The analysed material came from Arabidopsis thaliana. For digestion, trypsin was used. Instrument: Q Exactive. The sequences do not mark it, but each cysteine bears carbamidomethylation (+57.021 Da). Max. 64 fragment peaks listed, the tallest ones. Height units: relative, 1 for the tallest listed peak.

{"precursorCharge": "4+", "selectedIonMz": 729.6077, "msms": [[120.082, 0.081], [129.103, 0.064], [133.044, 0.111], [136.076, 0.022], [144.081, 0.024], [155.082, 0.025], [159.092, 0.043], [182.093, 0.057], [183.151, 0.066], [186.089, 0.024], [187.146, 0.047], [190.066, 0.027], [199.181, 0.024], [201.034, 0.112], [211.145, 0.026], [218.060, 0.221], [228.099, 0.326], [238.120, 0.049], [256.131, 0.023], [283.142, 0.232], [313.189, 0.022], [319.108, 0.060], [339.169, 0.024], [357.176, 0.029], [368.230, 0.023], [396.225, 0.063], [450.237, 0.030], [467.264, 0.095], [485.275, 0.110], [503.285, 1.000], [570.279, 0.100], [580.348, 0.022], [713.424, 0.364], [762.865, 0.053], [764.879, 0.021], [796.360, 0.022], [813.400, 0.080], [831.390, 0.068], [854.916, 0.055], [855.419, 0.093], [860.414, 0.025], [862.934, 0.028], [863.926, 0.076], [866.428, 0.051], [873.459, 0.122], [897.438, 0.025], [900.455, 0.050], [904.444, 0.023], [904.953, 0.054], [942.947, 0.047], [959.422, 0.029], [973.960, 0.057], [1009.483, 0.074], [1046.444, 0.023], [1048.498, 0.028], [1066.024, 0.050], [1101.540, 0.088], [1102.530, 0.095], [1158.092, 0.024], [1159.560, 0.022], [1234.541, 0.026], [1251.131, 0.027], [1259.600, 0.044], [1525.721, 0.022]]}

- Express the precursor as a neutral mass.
  First m/z − 1.00728, then × 4: 2914.402 Da.

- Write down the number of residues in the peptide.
  Residues: 27.

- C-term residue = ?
  K, lysine.

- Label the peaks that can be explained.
  129.103 y1-H2O, 133.044 C(cam) immonium, 155.082 int(PG), 159.092 W immonium, 183.151 int(PI-CO), 186.089 int(GQ), 190.066 a2, 211.145 int(PI), 218.060 b2, 238.120 int(TPG-H2O), 256.131 int(TPG), 283.142 int(PGQ), 313.189 int(QLA), 319.108 b3, 357.176 int(PGTT), 396.225 int(PGQL), 467.264 int(PGQLA), 485.275 y5-H2O, 503.285 y5, 580.348 int(PGQLAL), 713.424 y7, 762.865 y14^2, 764.879 b14^2, 831.390 y15^2, 866.428 y24^3, 873.459 y8, 973.960 y17^2, 1009.483 y18^2, 1066.024 y19^2, 1101.540 y20^2, 1158.092 y21^2, 1259.600 y12

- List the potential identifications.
  GCTPGQLALAWVHHQGDDVCPIPGTTK (99%)